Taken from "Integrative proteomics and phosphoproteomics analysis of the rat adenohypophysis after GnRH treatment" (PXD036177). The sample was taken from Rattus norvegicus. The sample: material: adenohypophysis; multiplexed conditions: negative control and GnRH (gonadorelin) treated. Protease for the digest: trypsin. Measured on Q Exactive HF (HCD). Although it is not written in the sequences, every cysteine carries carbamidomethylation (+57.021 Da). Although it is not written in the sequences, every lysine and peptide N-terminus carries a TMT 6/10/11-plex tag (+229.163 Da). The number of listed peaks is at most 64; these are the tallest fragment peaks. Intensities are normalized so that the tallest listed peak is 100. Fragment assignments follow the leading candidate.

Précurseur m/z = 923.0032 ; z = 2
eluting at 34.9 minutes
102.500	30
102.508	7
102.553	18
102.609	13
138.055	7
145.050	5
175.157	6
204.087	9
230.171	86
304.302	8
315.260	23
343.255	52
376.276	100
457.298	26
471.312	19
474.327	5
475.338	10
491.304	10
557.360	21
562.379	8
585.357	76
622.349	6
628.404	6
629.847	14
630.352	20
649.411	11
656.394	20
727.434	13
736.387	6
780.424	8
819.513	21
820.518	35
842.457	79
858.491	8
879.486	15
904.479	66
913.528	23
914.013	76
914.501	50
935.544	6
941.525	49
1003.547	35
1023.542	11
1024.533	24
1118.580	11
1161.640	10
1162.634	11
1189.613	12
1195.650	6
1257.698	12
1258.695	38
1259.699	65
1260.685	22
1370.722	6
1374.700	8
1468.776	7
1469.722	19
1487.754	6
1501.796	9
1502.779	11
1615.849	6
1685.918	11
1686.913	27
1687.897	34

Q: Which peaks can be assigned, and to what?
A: 376.276 (y1), 491.304 (y2), 622.349 (y3), 736.387 (y4), 904.479 (y6), 1003.547 (y7), 1118.580 (y8), 1189.613 (y9), 1374.700 (y11), 343.255 (b1), 471.312 (b2), 585.357 (b3), 656.394 (b4), 727.434 (b5), 842.457 (b6), 941.525 (b7), 1469.722 (b12), 315.260 (a1), 557.360 (a3), 628.404 (a4), 913.528 (a7), 230.171 (whole tag)

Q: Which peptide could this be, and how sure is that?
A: LQNAADVPANMDK
Confidence: 0.99
Probable second peptide in the scan: LNQPPEDGISSVK, charge 2, m/z 921.52; its peaks: 457.298 (b2), 562.379 (y3), 649.411 (y4), 819.513 (y6), 1257.698 (y10)